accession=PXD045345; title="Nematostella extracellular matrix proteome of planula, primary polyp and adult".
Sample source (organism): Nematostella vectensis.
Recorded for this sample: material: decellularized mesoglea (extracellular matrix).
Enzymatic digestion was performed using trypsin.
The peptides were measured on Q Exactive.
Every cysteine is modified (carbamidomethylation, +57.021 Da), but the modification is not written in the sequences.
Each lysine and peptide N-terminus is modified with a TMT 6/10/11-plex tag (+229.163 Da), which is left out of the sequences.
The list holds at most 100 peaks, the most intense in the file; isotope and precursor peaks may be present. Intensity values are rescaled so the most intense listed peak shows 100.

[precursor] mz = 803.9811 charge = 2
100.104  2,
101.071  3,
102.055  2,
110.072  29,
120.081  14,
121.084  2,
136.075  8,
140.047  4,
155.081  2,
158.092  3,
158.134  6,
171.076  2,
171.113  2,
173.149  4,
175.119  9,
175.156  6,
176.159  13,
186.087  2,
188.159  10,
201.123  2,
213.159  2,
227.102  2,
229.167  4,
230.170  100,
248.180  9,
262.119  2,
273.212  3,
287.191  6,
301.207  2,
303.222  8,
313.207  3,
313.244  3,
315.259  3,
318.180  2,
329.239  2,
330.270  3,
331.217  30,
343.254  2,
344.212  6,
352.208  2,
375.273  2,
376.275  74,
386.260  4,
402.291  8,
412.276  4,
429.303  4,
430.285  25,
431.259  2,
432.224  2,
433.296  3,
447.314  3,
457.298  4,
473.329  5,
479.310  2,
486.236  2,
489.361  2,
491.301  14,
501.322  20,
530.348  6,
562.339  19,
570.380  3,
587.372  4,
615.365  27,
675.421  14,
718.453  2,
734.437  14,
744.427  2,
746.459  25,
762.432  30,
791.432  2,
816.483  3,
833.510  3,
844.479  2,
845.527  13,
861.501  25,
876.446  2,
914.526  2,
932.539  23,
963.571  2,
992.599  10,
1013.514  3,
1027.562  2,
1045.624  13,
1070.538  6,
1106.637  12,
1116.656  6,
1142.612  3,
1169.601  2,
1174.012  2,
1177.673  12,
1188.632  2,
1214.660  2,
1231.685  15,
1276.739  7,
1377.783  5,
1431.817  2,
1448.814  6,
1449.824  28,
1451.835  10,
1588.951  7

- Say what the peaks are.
  120.081 is imm(F) | 121.084 is imm(F) 13C | 158.092 is int. AN-CO | 171.113 is int. VA | 186.087 is int. AN | 230.170 is tag ion | 262.119 is int. NF | 303.222 is a_1 | 318.180 is int. FVA | 331.217 is b_1 | 376.275 is y_1 | 402.291 is a_2 | 412.276 is b_2-H2O | 430.285 is b_2 | 432.224 is int. VANF | 473.329 is a_3 | 491.301 is y_2 | 501.322 is b_3 | 562.339 is y_3 | 587.372 is a_4 | 615.365 is b_4 | 675.421 is y_4 | 734.437 is a_5 | 744.427 is b_5-H2O | 746.459 is y_5 | 762.432 is b_5 | 833.510 is a_6 | 844.479 is b_6-NH3 | 845.527 is y_6 | 861.501 is b_6 | 914.526 is b_7-H2O | 932.539 is b_7 | 992.599 is y_7 | 1045.624 is b_8 | 1106.637 is y_8 | 1116.656 is b_9 | 1177.673 is y_9 | 1214.660 is b_10-NH3 | 1231.685 is b_10 | 1276.739 is y_10

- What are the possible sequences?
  {"TVANFVALADK": 0.99}

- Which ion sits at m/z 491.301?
  The m/z 491.301 peak is y_2, meaning the last 2 residues (DK), charge 1+.

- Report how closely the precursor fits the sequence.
  Compared with the calculated m/z (803.9821), the error amounts to -1.2 ppm.